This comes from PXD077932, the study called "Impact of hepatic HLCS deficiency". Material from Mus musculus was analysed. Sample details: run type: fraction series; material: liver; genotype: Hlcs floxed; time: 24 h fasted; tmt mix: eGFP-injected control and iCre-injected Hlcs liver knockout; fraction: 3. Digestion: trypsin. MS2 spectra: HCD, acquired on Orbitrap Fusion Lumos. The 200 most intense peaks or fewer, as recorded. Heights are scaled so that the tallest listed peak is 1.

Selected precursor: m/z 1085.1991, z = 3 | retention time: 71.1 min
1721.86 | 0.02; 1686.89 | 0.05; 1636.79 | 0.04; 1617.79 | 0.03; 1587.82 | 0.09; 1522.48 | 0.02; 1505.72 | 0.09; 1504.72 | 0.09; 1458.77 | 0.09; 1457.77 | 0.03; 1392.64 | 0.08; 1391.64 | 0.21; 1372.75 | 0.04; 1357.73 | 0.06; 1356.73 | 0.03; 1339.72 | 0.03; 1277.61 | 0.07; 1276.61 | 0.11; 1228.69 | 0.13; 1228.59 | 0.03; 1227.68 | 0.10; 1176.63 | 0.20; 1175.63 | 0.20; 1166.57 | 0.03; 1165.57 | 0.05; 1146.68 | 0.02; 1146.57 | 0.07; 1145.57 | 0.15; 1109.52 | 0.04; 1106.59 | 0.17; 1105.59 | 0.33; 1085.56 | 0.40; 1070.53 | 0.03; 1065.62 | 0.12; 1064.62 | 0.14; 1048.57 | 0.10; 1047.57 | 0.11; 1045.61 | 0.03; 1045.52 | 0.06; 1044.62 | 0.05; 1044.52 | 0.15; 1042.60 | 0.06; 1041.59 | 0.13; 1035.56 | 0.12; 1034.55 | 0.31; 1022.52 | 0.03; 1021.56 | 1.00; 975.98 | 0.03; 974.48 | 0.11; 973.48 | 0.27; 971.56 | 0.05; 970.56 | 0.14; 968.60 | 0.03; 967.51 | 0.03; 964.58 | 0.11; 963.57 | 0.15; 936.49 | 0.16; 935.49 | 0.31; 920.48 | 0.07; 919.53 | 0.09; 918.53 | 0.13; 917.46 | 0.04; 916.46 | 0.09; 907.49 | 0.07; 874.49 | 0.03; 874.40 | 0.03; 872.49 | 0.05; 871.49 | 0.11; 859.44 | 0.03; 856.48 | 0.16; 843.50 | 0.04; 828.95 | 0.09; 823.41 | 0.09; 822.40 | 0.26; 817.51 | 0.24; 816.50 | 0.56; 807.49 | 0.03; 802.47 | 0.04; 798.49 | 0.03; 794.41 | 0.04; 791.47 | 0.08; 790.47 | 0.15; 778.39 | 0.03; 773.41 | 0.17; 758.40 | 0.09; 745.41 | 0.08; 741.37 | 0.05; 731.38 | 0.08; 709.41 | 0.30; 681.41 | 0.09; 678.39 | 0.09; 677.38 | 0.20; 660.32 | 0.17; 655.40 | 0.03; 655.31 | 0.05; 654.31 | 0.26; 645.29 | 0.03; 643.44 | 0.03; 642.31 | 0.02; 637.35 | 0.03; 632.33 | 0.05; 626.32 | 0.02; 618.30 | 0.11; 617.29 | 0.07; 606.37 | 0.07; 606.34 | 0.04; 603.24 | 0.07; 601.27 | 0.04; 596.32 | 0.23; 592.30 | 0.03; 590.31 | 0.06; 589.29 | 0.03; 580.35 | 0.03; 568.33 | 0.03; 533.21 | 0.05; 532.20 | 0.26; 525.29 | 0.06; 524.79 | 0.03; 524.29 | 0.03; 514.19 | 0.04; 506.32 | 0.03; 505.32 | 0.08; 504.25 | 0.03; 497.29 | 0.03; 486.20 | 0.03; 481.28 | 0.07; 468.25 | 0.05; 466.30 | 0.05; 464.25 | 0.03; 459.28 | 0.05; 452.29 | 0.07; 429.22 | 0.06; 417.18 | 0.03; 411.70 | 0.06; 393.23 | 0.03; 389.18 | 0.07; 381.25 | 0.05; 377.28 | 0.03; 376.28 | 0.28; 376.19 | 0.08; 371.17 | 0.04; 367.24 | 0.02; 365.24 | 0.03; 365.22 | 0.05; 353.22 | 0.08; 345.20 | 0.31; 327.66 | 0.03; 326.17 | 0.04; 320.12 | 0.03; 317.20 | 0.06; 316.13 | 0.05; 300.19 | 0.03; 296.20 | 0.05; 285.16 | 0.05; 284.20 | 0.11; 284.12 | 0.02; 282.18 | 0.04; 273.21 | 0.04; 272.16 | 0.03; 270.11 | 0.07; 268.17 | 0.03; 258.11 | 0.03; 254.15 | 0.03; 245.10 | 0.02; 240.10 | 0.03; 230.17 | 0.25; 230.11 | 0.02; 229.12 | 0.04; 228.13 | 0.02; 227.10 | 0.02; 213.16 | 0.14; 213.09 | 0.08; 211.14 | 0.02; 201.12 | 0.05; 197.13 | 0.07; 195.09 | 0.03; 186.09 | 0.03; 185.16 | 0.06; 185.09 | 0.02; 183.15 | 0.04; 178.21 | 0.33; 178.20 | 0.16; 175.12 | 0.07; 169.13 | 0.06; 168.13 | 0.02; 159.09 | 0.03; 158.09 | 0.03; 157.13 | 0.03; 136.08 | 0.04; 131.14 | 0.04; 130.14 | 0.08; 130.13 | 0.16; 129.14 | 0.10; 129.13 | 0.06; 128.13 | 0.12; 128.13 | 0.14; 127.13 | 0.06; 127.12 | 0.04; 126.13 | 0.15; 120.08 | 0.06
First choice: [TMT6plex]-YM[Oxidation]NPAIVAPDGFDIIDMTAGGQINSNQR
Probability: 99%
PTMs: a TMT 6/10/11-plex tag on the N-terminus and oxidation on M2
Theoretical neutral mass: 3252.5746 Da
Error: +0.3 ppm
Explained intensity: 41%
Cleavages seen: 19 of 27
Protein: Ras GTPase-activating-like protein IQGAP2 (Iqgap2, Q3UQ44)
Organism: Mus musculus
Precursor neutral mass: 3252.575 Da
Order taken from the database: M2-N3, P4-A5, P9-D13, S25-Q27
Assignments: 175.12 y1, 504.25 y4, 618.30 y5, 731.38 y6, 859.44 y7, 916.46 y8, 973.48 y9, 1044.52 y10, 1145.57 y11, 1276.61 y12, 1391.64 y13, 1504.72 y14, 1617.79 y15, 393.23 b1, 654.31 b3, 822.40 b5, 935.49 b6, 1034.55 b7, 1105.59 b8, 1636.79 b13, 158.09 y1-NH3, 601.27 y5-NH3, 590.31 b3-CH4SO, 758.40 b5-CH4SO, 871.49 b6-CH4SO, 970.56 b7-CH4SO, 1041.59 b8-CH4SO, 1457.77 b12-CH4SO, 365.24 a1, 626.32 a3, 794.41 a5, 907.49 a6, 186.09 internal AGG, 230.11 internal TAG, 268.17 internal VAP, 270.11 internal PDG, 282.18 internal PAI, 284.12 internal APD, 284.20 internal AIV, 320.12 internal DGF, 376.19 internal FDI, 381.25 internal PAIV, 417.18 internal PDGF, 452.29 internal PAIVA, 532.20 internal PDGFD, 645.29 internal PDGFDI, 120.08 imm F, 136.08 imm Y, 230.17 cleaved tag, 126.13 reporter, 127.12 reporter, 127.13 reporter, 128.13 reporter, 128.13 reporter, 129.13 reporter, 129.14 reporter, 130.13 reporter, 130.14 reporter, 131.14 reporter, 533.21 internal PDGFD 13C, 655.31 b3 13C, 823.41 b5 13C, 872.49 b6-CH4SO 13C, 917.46 y8 13C, 936.49 b6 13C, 971.56 b7-CH4SO 13C, 974.48 y9 13C, 1035.56 b7 13C, 1042.60 b8-CH4SO 13C, 1045.52 y10 13C, 1106.59 b8 13C, 1146.57 y11 13C, 1277.61 y12 13C, 1392.64 y13 13C, 1505.72 y14 13C